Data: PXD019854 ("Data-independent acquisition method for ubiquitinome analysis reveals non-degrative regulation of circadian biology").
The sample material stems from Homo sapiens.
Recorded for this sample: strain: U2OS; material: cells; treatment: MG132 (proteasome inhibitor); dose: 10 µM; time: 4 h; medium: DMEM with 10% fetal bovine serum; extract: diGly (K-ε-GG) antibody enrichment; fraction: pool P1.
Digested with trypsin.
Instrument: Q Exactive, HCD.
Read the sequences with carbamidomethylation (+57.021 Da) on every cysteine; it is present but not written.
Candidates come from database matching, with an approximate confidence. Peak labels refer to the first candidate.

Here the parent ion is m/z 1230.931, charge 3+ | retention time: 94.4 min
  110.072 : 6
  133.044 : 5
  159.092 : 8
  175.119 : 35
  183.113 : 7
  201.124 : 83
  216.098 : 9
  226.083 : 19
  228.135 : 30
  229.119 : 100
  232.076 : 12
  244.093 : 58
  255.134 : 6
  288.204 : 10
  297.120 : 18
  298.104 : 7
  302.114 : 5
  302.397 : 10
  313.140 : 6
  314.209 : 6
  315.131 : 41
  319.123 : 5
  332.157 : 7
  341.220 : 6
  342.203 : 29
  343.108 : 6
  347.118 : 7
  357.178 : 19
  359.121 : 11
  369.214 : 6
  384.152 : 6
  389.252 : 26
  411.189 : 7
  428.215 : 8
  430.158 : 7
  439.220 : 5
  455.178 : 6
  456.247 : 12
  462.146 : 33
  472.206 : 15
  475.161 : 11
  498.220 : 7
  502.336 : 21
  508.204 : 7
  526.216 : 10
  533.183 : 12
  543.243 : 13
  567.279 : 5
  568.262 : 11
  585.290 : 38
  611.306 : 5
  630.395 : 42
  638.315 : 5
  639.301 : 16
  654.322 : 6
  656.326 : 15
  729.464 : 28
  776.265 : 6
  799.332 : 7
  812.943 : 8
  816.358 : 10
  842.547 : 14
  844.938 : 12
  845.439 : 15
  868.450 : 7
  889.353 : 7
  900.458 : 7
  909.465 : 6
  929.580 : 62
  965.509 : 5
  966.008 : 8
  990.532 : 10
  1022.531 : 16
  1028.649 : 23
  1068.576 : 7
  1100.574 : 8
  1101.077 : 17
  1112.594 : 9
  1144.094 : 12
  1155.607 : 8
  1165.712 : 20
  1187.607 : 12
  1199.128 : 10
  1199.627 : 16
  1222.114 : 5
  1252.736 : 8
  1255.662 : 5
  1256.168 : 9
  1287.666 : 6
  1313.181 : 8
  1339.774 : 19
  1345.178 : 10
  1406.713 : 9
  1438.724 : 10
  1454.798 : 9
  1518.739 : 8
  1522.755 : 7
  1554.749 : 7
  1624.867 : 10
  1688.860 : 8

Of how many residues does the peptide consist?
Residues: 33.

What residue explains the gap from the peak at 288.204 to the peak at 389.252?
Observed 101.048, residue mass 101.048, matched to threonine (T).

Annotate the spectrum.
175.119 y1 +R | 288.204 y2 +L | 389.252 y3 +T | 502.336 y4 +L | 630.395 y5 +Q | 729.464 y6 +V | 842.547 y7 +L | 929.580 y8 +S | 1028.649 y9 +V | 1165.712 y10 +H | 1252.736 y11 +S | 1339.774 y12 +S | 1454.798 y13 +D | 1688.860 y15 +SM(ox) | 844.938 y15++ | 965.509 y17++ +LQ | 1022.531 y18++ +N | 1100.574 y20++ +GV | 1144.094 y21++ +S | 1187.607 y22++ +S | 1287.666 y24++ +IS | 1345.178 y25++ +D | 229.119 b2 +DL | 342.203 b3 +I | 456.247 b4 +N | 585.290 b5 +E | 656.326 b6 +A | 816.358 b7 +C | 1624.867 y15-CH4SO | 812.943 y15-CH4SO++ | 900.458 y16-NH3++ | 990.532 y18-CH4SO++ | 1068.576 y20-CH4SO++ | 1155.607 y22-CH4SO++ | 1222.114 y23-H2O++ | 1255.662 y24-CH4SO++ | 1313.181 y25-CH4SO++ | 439.220 b4-NH3 | 567.279 b5-H2O | 568.262 b5-NH3 | 638.315 b6-H2O | 639.301 b6-NH3 | 799.332 b7-NH3 | 201.124 a2 | 314.209 a3 | 216.098 internal QS | 226.083 internal NE-H2O | 228.135 internal IN | 232.076 internal AC | 244.093 internal NE | 297.120 internal NEA-H2O | 302.114 internal WD | 315.131 internal NEA | 319.123 internal SSSG | 341.220 internal LIN | 347.118 internal CW | 357.178 internal INE | 428.215 internal INEA | 462.146 internal CWD | 475.161 internal NEAC | 533.183 internal ACWD | 110.072 Imm-H | 133.044 Imm-C(cam) | 159.092 Imm-W | 845.439 y15++ M+1 | 966.008 y17++ M+1 | 1101.077 y20++ M+1 | 1256.168 y24-CH4SO++ M+1

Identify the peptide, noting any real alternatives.
DLINEACWDISSSGVNLQSM(ox)DSSHVSLVQLTLR 99%

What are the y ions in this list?
y1, y2, y3, y4, y5, y6, y7, y8, y9, y10, y11, y12, y13, y15, y17, y18, y20, y21, y22, y24 and y25.